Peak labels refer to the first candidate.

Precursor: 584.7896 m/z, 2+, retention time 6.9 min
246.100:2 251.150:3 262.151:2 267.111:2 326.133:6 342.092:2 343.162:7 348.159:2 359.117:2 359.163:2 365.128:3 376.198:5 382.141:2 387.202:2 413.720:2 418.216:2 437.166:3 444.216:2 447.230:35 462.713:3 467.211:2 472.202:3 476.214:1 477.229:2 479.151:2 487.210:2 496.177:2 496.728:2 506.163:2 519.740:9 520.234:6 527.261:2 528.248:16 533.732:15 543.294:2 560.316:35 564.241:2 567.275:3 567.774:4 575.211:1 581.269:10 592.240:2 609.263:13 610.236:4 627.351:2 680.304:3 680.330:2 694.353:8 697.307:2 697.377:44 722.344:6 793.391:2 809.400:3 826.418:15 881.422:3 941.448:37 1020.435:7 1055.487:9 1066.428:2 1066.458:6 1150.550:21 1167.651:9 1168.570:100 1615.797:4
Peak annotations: [(262.151, "y2"), (376.198, "y3"), (447.230, "y4"), (560.316, "y5"), (697.377, "y6"), (826.418, "y7"), (413.720, "y7++"), (941.448, "y8"), (1055.487, "y9"), (528.248, "y9++"), (343.162, "b3"), (472.202, "b4"), (609.263, "b5"), (722.344, "b6"), (793.391, "b7"), (359.163, "y3-NH3"), (543.294, "y5-NH3"), (809.400, "y7-NH3"), (462.713, "y8-NH3++"), (519.740, "y9-NH3++"), (326.133, "b3-NH3"), (592.240, "b5-NH3"), (581.269, "a5"), (694.353, "a6"), (1168.570, "p"), (251.150, "HI internal"), (267.111, "EH internal"), (359.117, "NDE internal"), (496.177, "NDEH internal")]
Leading candidate: LNDEHIANSR (firm, 99%)
Modified residues: none
Calculated mass: 1167.5632 Da
Observed mass: 1167.565 Da

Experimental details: The sample was taken from Adineta vaga. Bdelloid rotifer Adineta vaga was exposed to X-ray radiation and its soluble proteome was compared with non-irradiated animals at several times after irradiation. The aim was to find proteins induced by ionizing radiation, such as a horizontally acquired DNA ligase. Proteins were subjected to digestion with trypsin. Tandem mass spectra were obtained on timsTOF Pro.